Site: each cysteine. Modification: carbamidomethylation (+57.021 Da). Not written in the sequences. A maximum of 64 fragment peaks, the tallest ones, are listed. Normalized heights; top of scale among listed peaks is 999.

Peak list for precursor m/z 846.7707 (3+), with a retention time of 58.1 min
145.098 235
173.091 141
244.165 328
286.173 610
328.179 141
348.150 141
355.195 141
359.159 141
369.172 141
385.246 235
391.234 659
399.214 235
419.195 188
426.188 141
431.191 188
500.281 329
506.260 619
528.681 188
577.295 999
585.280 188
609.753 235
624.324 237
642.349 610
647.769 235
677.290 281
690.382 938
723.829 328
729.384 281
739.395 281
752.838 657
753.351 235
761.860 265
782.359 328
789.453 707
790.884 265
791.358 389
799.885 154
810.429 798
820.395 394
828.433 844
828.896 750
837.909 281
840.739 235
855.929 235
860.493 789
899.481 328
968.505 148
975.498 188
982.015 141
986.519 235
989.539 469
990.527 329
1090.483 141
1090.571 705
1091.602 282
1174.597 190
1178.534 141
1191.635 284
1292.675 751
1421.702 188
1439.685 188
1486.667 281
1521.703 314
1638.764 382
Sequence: TALVDAASVASLM[+15.9949]TTTEAVIADFPK [99%]
PTMs: oxidation on M13
Molecular formula: C111H184N26O39S
Calculated mass: 2537.2935 Da
Error: -1.3 ppm
Matched intensity: 61%
Observed mass: 2537.290 Da
Order not fixed by the main ion series: T1-A2, P24-K25
Peaks accounted for: 244.165 (y2+); 391.234 (y3+); 506.260 (y4+); 577.295 (y5+); 690.382 (y6+); 789.453 (y7+); 860.493 (y8+); 989.539 (y9+); 1090.571 (y10+); 1191.635 (y11+); 1292.675 (y12+); 1439.685 (y13+); 855.929 (y16++); 173.091 (b2+); 286.173 (b3+); 385.246 (b4+); 500.281 (b5+); 642.349 (b7+); 729.384 (b8+); 828.433 (b9+); 899.481 (b10+); 986.519 (b11+); 1174.597 (y11-NH3+); 1421.702 (y13-H2O+); 975.498 (y19-H2O++); 624.324 (b7-H2O+); 810.429 (b9-H2O+); 968.505 (b11-H2O+); 145.098 (a2+); 419.195 (internal ASLM[+15.9949]); 431.191 (internal ADFP)

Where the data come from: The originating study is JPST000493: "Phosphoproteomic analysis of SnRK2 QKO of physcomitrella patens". Conditions of this sample: organism: Physcomitrella patens. enzyme=trypsin. Spectrometer: TripleTOF 5600.